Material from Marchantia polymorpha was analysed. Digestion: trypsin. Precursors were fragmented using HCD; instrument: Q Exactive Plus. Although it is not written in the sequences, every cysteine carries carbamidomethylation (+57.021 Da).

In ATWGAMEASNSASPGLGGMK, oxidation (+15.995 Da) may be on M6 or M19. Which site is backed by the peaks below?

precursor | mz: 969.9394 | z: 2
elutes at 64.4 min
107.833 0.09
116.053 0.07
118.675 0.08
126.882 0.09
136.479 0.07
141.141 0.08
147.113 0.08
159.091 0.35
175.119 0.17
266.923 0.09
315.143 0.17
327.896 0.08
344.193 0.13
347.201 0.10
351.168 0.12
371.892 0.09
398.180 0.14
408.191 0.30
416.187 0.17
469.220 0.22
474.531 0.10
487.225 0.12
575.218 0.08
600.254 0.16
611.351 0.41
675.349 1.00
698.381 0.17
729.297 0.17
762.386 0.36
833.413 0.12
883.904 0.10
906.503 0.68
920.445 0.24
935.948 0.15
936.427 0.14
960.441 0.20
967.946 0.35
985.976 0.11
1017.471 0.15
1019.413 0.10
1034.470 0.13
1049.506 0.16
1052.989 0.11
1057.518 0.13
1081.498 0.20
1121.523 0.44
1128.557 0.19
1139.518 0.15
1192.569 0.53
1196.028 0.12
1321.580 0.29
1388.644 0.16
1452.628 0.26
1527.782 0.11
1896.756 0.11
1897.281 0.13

M19 is the modified position, so the peptide reads ATWGAMEASNSASPGLGGM(+15.99)K. With the modification on M19 there is a fit to y7 at 675.349, y12 at 1121.523 and y13 at 1192.569; with it on M6 there is not.

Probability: 99%
Marked peaks: {"y1": 147.11, "y3": 351.17, "y4": 408.19, "y7": 675.35, "y8": 762.39, "y9": 833.41, "y10": 920.45, "y12": 1121.52, "y13": 1192.57, "y14": 1321.58, "y15": 1452.63, "y18++": 883.90, "b4": 416.19, "b5": 487.23, "b10": 1019.41, "y4-CH4SO": 344.19, "y7-CH4SO": 611.35, "y8-CH4SO": 698.38, "y11-NH3": 1017.47, "y12-CH4SO": 1057.52, "y13-CH4SO": 1128.56, "y15-CH4SO": 1388.64, "b4-H2O": 398.18, "b5-H2O": 469.22, "b6-H2O": 600.25, "b7-H2O": 729.30, "internal WGA": 315.14, "immonium W": 159.09}